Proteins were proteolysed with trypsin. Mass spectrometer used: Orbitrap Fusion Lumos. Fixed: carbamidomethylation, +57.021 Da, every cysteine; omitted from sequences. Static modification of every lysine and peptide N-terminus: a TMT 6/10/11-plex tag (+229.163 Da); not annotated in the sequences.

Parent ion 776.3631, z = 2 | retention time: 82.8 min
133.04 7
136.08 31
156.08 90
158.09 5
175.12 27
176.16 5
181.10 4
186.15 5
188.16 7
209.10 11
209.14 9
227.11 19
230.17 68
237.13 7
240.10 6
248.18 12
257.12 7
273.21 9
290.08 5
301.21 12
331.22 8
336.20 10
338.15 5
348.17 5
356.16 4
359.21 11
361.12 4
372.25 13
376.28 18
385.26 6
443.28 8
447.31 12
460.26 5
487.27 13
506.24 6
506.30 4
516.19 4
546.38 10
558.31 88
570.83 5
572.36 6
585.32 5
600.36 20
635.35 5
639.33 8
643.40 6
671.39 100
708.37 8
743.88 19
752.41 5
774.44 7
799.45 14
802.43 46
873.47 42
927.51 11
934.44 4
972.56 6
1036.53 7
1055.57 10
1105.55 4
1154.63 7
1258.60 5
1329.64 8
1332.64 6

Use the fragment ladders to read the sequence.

Converting the precursor at m/z 776.3631 (2+) to neutral mass gives 1550.712 Da.

The y series goes from the C-terminus, and its starting value is water plus a proton (19.018):
y1 156.08: +137.06 = H
y2 227.11: +71.03 = A
y3 356.16: +129.05 = E
y4 516.19: +160.03 = C(+57.02)
From: last y ion; to: whole peptide (MH+); difference: 1035.53 = a gap that this step does not resolve

b-ion series, N-terminus onward, starting at 1.007 (a proton):
b1 301.21: +300.20 = A with the terminal +229.16
b2 372.25: +71.04 = A
b3 443.28: +71.03 = A
b4 558.31: +115.03 = D
b5 671.39: +113.08 = L/I
b6 802.43: +131.04 = M
b7 873.47: +71.04 = A
b8 1036.53: +163.06 = Y

The peptide assignment is AAADLMAYCEAH, for which the calculated mass is 1550.706 Da. The masses do not tell L from I, so that choice is not read from the ladders.

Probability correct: 99%
Peaks accounted for:
671.39	b5
156.08	y1
558.31	b4
230.17	tag ion
802.43	b6
873.47	b7
136.08	imm(Y)
227.11	y2
372.25	b2
301.21	b1
209.10	y2-H2O
273.21	a1
443.28	b3
774.44	a6
133.04	imm(C(cam))
1036.53	b8
643.40	a5
290.08	int CE
338.15	y3-H2O
361.12	int CEA
356.16	y3
516.19	y4